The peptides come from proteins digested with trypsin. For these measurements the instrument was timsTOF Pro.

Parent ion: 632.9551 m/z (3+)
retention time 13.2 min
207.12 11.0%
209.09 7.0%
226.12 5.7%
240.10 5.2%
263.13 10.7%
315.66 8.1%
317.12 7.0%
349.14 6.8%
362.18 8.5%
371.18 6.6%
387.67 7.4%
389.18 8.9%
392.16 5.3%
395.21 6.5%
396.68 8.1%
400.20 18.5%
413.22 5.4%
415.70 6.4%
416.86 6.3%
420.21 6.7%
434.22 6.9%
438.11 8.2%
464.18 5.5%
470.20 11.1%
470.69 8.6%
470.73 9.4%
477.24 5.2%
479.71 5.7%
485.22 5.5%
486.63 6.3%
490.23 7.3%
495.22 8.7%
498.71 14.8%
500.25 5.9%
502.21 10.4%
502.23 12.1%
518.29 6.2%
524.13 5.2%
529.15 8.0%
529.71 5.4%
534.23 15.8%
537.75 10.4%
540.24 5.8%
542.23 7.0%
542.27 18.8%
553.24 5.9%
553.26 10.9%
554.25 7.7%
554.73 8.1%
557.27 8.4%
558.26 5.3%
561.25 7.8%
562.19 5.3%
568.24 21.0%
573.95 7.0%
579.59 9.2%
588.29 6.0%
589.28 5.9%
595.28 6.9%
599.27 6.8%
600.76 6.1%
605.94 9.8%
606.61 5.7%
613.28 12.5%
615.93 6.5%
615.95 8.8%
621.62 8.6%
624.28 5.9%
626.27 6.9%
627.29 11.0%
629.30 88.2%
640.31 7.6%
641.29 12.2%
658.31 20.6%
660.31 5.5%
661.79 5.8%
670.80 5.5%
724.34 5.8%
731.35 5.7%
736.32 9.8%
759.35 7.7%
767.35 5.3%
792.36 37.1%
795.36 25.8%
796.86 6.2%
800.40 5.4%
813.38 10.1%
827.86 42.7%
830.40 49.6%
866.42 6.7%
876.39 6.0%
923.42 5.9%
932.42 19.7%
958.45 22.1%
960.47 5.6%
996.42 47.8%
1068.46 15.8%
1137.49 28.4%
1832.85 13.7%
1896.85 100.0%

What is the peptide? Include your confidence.
NKGEQTTAAGM(ox)YSETHR
How sure: 99%

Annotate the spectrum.
207.12 y3++
226.12 b2-NH3
371.18 b7-H2O++
387.67 y6-H2O++
395.21 y3-H2O
396.68 y6++
413.22 y3
415.70 b8++
470.20 y7++
470.73 b10-H2O++
498.71 y8++
502.23 y9-CH4SO++
534.23 y9++
540.24 b5-NH3
542.27 y4
553.26 b11++
557.27 b5
561.25 y10-NH3++
626.27 b12-NH3++
627.29 prec-NH3+++
629.30 y5
640.31 b6-H2O
641.29 b6-NH3
658.31 b6
661.79 y12-H2O++
670.80 y12++
759.35 b7
792.36 y6
813.38 b8-NH3
827.86 y15++
830.40 b8
932.42 y8-CH4SO
958.45 b10
996.42 y8
1896.85 prec

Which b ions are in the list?
b5, b6, b7, b8, b10 and b11.

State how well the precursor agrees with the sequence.
Theoretical m/z 632.9550; mass error +0.1 ppm.